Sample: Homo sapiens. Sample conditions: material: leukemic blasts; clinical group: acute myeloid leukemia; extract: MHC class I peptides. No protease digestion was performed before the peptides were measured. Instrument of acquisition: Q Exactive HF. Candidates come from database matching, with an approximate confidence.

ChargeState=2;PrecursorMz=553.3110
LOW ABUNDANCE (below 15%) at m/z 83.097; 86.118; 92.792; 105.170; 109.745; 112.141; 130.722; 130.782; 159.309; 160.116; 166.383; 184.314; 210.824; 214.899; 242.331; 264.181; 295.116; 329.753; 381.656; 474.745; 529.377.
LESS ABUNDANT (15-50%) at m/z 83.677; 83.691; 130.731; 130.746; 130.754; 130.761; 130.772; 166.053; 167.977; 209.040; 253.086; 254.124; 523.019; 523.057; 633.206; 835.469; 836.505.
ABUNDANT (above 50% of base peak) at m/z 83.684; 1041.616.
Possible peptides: {"NRLLRTVSM[Oxidation]": 0.90}
Mods: oxidation on M9; Chemical formula: C45H84N16O14S; Monoisotopic mass: 1104.6074 Da; Precursor error: +0.1 ppm; Intensity explained: 14%; Bond coverage: 3 of 8; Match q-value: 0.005; Precursor neutral mass: 1104.607 Da; Residues the ladder does not order: N1-R2, L3-V7
Peak identities:
253.086 y2
835.469 y7
836.505 b7-17
166.053 y1
254.124 b2-17